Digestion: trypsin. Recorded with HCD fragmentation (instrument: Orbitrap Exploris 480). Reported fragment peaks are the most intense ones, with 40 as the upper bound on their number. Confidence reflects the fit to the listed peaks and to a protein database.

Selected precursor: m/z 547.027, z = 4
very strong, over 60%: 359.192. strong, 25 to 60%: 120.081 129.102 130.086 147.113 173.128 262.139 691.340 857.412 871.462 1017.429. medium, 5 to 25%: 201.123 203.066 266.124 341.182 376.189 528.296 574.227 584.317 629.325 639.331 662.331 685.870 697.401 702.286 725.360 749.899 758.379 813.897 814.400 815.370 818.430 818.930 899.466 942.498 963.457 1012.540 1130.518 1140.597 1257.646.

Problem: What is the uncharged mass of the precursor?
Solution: It comes to 2184.079 Da, via (m/z − 1.00728) × 4.

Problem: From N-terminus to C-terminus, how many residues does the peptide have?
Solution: Residue count: 19.

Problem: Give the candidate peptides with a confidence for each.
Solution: LSDSFHQLSDLALQRDPDK (99%)

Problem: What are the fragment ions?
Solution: 120.081 [F immonium], 129.102 [y1-H2O], 130.086 [y1-NH3], 147.113 [y1], 173.128 [a2], 201.123 [b2], 203.066 [internal SD], 262.139 [y2], 266.124 [internal HQ], 341.182 [y3-H2O], 359.192 [y3], 528.296 [y9++], 629.325 [y11++], 662.331 [y17+++], 685.870 [y12++], 691.340 [y18+++], 749.899 [y13++], 758.379 [y6], 815.370 [b7], 818.430 [y14++], 818.930 [y14++ M+1], 871.462 [y7], 942.498 [y8], 1130.518 [b10], 1257.646 [y11]

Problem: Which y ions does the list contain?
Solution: y1, y2, y3, y6, y7, y8, y9, y11, y12, y13, y14, y17 and y18.

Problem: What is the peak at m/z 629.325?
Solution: m/z 629.325 is assigned as y11++, that is, the last 11 residues (SDLALQRDPDK), charge 2+.

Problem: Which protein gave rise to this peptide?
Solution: STE20-related kinase adapter protein alpha isoform X1 (LOC113497716, A0A7E5VYL4), residues 285 to 303.